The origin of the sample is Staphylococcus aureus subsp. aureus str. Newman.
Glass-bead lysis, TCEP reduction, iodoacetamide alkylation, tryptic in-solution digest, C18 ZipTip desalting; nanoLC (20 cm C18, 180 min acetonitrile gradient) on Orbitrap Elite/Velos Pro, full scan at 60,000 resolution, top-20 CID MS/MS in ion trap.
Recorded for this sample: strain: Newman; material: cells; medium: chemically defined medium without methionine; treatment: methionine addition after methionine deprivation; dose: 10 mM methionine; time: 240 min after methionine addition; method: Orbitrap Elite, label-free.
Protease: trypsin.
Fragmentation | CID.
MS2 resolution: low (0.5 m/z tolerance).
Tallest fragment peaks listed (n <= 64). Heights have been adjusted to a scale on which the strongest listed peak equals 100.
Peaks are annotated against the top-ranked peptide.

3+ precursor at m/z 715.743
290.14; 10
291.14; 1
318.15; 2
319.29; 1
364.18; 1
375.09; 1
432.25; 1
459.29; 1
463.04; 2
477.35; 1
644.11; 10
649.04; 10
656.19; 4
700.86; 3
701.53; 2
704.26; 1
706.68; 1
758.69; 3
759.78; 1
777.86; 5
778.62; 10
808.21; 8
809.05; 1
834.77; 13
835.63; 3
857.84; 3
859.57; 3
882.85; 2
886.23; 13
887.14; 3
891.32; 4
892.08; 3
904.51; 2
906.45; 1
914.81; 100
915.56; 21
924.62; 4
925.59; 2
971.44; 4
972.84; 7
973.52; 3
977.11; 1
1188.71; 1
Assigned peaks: y10+ at 924.62, y13++ at 644.11, y14++ at 701.53, y15++ at 758.69, y16++ at 808.21, y17++ at 857.84, y18++ at 886.23, y19++ at 914.81, y20++ at 971.44, b2+ at 318.15, b8+ at 859.57, a2+ at 290.14, y10+ isotope at 925.59
First choice: (cam)-FIGGVVNDPHKPVVAILGGAK
How sure: 0.35
Not ruled out: none of these [0.65]